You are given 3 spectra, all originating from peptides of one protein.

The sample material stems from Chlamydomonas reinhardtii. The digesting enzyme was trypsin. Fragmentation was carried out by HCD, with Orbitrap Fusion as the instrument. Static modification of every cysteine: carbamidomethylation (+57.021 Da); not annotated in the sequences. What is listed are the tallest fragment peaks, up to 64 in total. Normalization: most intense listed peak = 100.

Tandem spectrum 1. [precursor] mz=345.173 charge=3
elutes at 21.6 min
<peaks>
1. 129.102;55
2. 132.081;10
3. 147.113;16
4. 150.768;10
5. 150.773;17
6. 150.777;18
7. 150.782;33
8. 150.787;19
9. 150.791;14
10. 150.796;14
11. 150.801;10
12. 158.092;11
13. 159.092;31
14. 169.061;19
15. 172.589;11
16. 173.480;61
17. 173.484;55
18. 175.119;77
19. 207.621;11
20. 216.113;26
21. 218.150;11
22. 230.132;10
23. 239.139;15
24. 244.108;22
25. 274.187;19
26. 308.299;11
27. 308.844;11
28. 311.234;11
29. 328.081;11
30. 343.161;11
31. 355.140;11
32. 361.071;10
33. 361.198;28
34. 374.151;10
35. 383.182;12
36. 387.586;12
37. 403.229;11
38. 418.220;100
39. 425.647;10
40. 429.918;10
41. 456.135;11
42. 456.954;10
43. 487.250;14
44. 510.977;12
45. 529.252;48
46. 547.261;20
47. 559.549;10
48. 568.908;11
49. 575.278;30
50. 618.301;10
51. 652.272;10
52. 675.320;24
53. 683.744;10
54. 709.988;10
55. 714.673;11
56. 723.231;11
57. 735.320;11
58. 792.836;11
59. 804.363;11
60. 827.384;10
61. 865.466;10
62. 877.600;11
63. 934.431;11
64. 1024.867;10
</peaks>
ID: TKEGAEGWR - almost certain, 99%
Assigned peaks: y1 175.119 | y2 361.198 | y3 418.220 | y4 547.261 | y5 618.301 | y6 675.320 | y7 804.363 | b5 487.250 | y1-NH3 158.092 | y2-NH3++ 172.589 | y4-H2O 529.252 | Imm-W 159.092

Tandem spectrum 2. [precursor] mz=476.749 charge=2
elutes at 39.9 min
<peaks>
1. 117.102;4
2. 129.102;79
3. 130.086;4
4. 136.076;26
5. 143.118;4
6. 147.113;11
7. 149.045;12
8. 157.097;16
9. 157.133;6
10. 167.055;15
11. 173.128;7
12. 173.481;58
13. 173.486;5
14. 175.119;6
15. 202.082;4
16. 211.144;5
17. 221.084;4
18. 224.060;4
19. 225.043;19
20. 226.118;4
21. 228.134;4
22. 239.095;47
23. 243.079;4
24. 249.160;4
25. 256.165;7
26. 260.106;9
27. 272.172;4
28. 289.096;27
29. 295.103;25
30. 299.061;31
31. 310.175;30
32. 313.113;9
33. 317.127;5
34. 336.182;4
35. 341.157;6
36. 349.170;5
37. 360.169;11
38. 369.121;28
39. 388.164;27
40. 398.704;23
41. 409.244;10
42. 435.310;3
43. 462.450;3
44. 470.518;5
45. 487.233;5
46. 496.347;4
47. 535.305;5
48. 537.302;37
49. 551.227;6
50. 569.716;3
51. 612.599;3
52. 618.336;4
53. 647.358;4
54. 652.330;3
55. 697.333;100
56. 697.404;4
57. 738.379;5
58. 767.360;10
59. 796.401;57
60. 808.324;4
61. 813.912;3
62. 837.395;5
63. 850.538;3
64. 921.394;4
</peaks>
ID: GVVCGAVYK - almost certain, 99%
Assigned peaks: y1 147.113 | y2 310.175 | y3 409.244 | y5 537.302 | y6 697.333 | y6++ 349.170 | y7 796.401 | y7++ 398.704 | b2 157.097 | b3 256.165 | y1-NH3 130.086 | a2 129.102 | int. GAV 228.134 | int. VC 260.106 | int. CGA 289.096 | int. VCG 317.127 | int. VCGA 388.164 | Imm-Y 136.076

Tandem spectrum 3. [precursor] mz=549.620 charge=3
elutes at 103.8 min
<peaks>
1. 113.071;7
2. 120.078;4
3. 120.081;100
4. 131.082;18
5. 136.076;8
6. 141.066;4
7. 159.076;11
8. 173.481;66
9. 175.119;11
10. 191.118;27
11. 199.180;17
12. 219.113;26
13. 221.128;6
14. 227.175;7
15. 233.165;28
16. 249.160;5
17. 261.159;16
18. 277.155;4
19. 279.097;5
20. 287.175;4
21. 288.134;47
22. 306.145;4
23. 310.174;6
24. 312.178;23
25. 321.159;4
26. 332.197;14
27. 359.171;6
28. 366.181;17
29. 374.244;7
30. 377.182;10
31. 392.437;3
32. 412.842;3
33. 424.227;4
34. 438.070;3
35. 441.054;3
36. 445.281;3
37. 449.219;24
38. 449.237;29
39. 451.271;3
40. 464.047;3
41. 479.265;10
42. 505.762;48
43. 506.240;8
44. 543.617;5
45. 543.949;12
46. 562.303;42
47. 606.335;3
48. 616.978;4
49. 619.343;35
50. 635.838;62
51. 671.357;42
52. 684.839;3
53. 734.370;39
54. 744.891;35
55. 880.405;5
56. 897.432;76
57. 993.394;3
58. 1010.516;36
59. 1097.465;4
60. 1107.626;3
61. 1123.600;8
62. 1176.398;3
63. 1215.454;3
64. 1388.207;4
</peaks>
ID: GTFAFIIYDAVHHR - almost certain, 99%
Assigned peaks: y1 175.119 | y2 312.178 | y3 449.237 | y5 619.343 | y5++ 310.174 | y6 734.370 | y7 897.432 | y7++ 449.219 | y8 1010.516 | y8++ 505.762 | y9 1123.600 | y9++ 562.303 | y10++ 635.838 | y11++ 671.357 | y12++ 744.891 | b2 159.076 | b3 306.145 | b4 377.182 | y7-NH3 880.405 | b2-H2O 141.066 | b3-H2O 288.134 | b4-H2O 359.171 | b5-H2O 506.240 | a2 131.082 | precursor-H2O+++ 543.617 | precursor-NH3+++ 543.949 | int. FA-CO 191.118 | int. II-CO 199.180 | int. FA 219.113 | int. II 227.175 | int. FI-CO 233.165 | int. IY-CO 249.160 | int. FI 261.159 | int. IY 277.155 | int. YD 279.097 | int. AFI 332.197 | int. FAF 366.181 | int. FII 374.244 | int. AFII 445.281 | int. FAFI 479.265 | Imm-F 120.081 | Imm-Y 136.076

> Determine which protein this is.
Uncharacterized protein (CHLRE_16g680700v5, A8J3W1).

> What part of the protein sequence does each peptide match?
GTFAFIIYDAVHHR (156-169), TKEGAEGWR (250-258), GVVCGAVYK (270-278).

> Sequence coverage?
32 of 288 amino acid residues (11%).